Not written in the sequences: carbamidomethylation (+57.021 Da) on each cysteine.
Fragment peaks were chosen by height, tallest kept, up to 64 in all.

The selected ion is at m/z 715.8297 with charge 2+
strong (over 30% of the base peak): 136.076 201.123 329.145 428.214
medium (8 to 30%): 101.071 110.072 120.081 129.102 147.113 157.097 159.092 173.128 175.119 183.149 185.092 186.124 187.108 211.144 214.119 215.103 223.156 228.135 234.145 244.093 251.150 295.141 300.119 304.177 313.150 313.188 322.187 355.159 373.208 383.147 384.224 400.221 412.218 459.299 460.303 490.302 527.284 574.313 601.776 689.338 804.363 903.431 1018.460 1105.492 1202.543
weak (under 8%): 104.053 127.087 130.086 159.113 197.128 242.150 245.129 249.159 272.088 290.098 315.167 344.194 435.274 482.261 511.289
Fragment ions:
imm H 110.072
imm Y 136.076
y1 175.119
a2 201.123
y4 574.313
y10++ 601.776
y5 689.338
y6 804.363
y7 903.431
y8 1018.460
y9 1105.492
y10 1202.543
Proposed peptide: DLPSDVDDYVHR (high, 99%)
Modifications: none | Monoisotopic mass: 1429.6474 Da | Error: -1.8 ppm | Matched intensity: 19% | Bonds covered: 8 of 11 | Protein's organism: Saccharomyces cerevisiae | Specificity: one end was not made by the enzyme

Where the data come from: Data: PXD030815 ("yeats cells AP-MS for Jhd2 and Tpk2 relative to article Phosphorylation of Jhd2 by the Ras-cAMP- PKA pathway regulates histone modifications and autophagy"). In terms of species, the sample is from Saccharomyces cerevisiae. Experimental condition: material: affinity-purified protein complexes from cell lysate; medium: YPD rich medium; time: grown to OD600 1.0; extract: anti-FLAG or IgG bead affinity purification, on-bead trypsin digest. Proteolytic enzyme: trypsin. Instrument: Q Exactive HF, HCD.